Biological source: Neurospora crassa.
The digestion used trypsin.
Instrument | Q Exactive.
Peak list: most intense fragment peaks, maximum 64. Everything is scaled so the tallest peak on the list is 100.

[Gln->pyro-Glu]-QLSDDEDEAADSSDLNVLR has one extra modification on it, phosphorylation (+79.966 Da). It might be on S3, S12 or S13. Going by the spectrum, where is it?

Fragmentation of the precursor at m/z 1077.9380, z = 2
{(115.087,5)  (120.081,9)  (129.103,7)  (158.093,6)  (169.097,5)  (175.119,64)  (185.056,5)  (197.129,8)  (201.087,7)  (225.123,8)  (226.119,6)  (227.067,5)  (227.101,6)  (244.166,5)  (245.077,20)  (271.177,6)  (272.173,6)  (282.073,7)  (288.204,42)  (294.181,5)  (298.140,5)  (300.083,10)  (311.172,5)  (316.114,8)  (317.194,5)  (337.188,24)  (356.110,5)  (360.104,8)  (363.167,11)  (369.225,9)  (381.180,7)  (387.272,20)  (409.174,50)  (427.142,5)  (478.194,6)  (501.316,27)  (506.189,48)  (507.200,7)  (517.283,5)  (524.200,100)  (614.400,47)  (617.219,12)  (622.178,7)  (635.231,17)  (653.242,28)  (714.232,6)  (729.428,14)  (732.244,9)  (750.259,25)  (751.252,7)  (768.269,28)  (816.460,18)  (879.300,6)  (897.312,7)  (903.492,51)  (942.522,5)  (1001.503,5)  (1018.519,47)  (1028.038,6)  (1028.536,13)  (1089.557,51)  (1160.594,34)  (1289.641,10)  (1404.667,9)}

The site turns out to be S3: [Gln->pyro-Glu]-QLS[Phospho]DDEDEAADSSDLNVLR. Fits S3, not S12: y8 at 903.492, y9 at 1018.519 and y10 at 1089.557. Fits S3, not S13: y8 at 903.492, y9 at 1018.519 and y10 at 1089.557.

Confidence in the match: secure
Ions assigned: 524.200 is b5-H3PO4, 175.119 is y1, 903.492 is y8, 1089.557 is y10, 409.174 is b4-H3PO4, 614.400 is y5, 1018.519 is y9, 288.204 is y2, 1160.594 is y11, 653.242 is b6-H3PO4, 768.269 is b7-H3PO4, 501.316 is y4, 387.272 is y3, 245.077 is int. DE, 816.460 is y7, 729.428 is y6, 1289.641 is y12, 1404.667 is y13, 197.129 is a2, 225.123 is b2, 360.104 is int. DDE, 316.114 is int. DEA, 897.312 is b8-H3PO4, 622.178 is b5, 201.087 is int. EA, 271.177 is y2-NH3, 158.093 is y1-NH3, 227.067 is int. DE-H2O